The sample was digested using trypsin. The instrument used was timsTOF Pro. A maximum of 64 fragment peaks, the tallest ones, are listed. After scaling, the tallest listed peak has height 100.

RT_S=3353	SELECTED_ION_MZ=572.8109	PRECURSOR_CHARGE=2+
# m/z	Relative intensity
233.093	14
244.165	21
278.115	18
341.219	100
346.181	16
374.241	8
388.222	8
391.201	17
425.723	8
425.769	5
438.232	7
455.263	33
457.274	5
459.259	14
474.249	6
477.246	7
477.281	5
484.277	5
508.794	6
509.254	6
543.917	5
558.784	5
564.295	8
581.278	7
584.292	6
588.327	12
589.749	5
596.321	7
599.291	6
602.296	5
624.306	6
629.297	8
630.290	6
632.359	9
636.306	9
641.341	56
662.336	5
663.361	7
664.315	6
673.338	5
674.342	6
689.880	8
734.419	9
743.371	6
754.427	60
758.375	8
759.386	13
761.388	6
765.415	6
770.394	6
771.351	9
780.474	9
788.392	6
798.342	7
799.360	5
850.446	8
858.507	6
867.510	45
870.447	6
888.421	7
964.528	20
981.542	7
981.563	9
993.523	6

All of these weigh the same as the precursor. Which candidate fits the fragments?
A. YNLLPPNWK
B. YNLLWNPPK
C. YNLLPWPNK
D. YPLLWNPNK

B = YNLLWNPPK.

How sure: high, 99%
Peak labels:
- y2, 244.165
- b2, 278.115
- y3, 341.219
- b3, 391.201
- y4-NH3, 438.232
- y4, 455.263
- precursor-NH3++, 564.295
- y5, 641.341
- b5-NH3, 673.338
- y6, 754.427
- y7, 867.510
- y8-NH3, 964.528
- y8, 981.542